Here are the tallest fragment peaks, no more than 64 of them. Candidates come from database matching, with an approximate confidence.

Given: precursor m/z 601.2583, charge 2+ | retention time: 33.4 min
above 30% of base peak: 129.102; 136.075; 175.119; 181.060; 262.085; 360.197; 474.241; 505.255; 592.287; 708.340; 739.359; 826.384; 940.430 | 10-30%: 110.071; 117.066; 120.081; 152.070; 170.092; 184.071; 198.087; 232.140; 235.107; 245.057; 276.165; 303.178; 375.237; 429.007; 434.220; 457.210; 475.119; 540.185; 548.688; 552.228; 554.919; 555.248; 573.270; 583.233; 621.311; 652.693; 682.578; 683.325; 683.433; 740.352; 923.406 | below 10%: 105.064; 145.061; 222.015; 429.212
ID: NM[Oxidation]NSFSAMQR (0.99)
Modifications: oxidation on M2; Precursor mass error: +0.4 ppm; Explained intensity: 44%; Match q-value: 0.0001; Source protein: Glutamyl-tRNA(Gln) amidotransferase subunit B, chloroplastic/mitochondrial (GATB, A0A176WMY5); Species: Marchantia polymorpha
Labelled peaks:
120.081,F immonium
175.119,y1
198.087,b2-CH4SO
235.107,internal SF
245.057,b2-NH3
262.085,b2
303.178,y2
434.220,y3
505.255,y4
592.287,y5
739.359,y6
826.384,y7
923.406,y8-NH3
940.430,y8

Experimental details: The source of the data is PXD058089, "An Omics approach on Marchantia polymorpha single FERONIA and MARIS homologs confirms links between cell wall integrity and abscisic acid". The sample derives from Marchantia polymorpha. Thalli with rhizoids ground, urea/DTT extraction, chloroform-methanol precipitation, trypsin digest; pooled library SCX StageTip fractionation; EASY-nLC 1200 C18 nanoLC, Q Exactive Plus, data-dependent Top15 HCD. Sample details: run type: fraction series; material: thallus with rhizoids; pooled conditions: Tak-1, Tak-2, Mpfer-1, Mpmri-1; extract: strong cation exchange fractionation; fraction: SCX fraction 7. Cleavage enzyme: trypsin. Fragmentation by HCD; spectra measured on Q Exactive Plus.